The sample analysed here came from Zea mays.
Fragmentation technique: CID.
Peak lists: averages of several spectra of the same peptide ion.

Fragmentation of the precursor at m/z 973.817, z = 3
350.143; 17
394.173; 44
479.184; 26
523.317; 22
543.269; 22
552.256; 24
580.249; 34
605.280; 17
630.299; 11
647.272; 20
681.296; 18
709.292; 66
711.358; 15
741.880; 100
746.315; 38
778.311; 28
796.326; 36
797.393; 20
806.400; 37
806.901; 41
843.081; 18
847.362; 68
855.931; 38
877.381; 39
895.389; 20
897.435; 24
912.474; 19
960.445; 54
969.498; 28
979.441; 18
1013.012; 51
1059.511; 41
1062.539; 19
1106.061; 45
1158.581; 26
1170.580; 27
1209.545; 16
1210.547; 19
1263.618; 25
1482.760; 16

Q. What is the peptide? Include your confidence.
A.
1. MVYWESVSNLVEPGGIVVITSC(cam)NHTK (prob. 0.99)

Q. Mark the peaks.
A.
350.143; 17 internal YW
394.173; 44 b3
479.184; 26 internal YWE
523.317; 22 internal PGGIVV
543.269; 22 unknown
552.256; 24 a4
580.249; 34 b4
605.280; 17 unknown
630.299; 11 unknown
647.272; 20 unknown
681.296; 18 a5
709.292; 66 b5
711.358; 15 unknown
741.880; 100 y14++
746.315; 38 y6
778.311; 28 b6-H2O
796.326; 36 b6
797.393; 20 y15-H2O++
806.400; 37 y15++
806.901; 41 y15++ isotope
843.081; 18 unknown
847.362; 68 y7
855.931; 38 y16++
877.381; 39 b7-H2O
895.389; 20 b7
897.435; 24 unknown
912.474; 19 y17++
960.445; 54 y8
969.498; 28 y18++
979.441; 18 unknown
1013.012; 51 y19++
1059.511; 41 y9
1062.539; 19 y20++
1106.061; 45 y21++
1158.581; 26 y10
1170.580; 27 y22++
1209.545; 16 b10
1210.547; 19 b10 isotope
1263.618; 25 y23++
1482.760; 16 y14